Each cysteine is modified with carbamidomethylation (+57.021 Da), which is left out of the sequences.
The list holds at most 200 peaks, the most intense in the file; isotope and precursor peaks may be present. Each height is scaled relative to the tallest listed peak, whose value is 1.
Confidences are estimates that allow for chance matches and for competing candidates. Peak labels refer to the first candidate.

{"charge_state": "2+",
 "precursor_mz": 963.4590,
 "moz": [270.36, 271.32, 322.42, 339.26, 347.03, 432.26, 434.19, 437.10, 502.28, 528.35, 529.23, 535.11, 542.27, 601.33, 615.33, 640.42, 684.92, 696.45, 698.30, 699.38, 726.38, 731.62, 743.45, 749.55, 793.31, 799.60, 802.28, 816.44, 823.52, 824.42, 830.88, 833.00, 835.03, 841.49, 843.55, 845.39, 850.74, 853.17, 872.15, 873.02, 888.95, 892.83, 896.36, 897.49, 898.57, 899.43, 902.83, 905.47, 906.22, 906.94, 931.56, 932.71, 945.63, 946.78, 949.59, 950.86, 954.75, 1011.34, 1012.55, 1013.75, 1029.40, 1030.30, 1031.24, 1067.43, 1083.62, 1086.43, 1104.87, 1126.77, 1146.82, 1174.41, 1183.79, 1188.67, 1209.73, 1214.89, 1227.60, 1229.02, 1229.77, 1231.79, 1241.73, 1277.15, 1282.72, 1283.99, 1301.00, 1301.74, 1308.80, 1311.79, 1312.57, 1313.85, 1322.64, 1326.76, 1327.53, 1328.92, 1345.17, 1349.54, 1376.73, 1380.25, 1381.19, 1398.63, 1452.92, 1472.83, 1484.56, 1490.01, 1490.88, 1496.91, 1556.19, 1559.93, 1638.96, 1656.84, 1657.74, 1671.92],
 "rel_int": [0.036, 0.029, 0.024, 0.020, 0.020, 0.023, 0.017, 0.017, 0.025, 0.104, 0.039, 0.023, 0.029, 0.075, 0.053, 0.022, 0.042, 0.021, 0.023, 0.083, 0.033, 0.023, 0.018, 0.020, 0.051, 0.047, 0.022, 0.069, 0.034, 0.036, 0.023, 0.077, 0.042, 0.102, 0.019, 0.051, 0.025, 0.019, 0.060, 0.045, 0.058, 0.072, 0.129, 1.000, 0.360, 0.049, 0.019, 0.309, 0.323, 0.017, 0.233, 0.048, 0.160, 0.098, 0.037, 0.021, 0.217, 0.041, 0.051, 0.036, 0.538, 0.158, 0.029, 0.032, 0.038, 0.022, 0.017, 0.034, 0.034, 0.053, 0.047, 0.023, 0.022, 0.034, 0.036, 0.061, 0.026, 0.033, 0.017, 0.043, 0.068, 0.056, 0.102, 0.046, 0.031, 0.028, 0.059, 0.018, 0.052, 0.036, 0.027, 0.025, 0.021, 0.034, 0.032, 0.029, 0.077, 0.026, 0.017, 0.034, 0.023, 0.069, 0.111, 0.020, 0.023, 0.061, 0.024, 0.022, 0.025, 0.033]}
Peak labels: y5 at 528.35 | y6 at 615.33 | y9 at 897.49 | y10 at 1012.55 | y12 at 1227.60 | y13 at 1326.76 | y15 at 1656.84 | b2 at 270.36 | b5 at 699.38 | b8 at 1029.40 | b12 at 1398.63 | y14-NH3 at 1472.83 | y16-H3PO4 at 1671.92 | b3-H3PO4 at 339.26 | b4-H3PO4 at 502.28 | b5-H3PO4 at 601.33 | b7-H3PO4 at 816.44 | b7-H2O at 896.36 | b8-H3PO4 at 931.56 | b16-H3PO4^2+ at 841.49 | p-H2O^2+ at 954.75 | y5 13C at 529.23 | y9 13C at 898.57 | b8-H3PO4 13C at 932.71 | b8 13C at 1030.30 | y15 13C at 1657.74
Assignment: RLS(+79.97)YVTNDPNASPGNLK - 99%
Elemental formula: C79H129N24O30P | Calculated monoisotopic mass: 1924.9044 Da | Backbone bonds with an ion: 7 of 16 | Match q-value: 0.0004 | Precursor neutral mass: 1924.903 Da | Order taken from the database: R1-L2, S3-Y4, T6-N7, P9-A11, P13-K17

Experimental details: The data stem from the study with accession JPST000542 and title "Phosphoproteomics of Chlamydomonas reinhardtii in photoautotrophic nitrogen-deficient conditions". Sample conditions: organism: Chlamydomonas reinhardtii; material: cells; genotype: wild type; medium: photoautotrophic, nitrogen-deficient, air with 5% CO2. The proteins were cleaved with trypsin. Run on LTQ Orbitrap. Fragment m/z values are accurate only to about 0.5.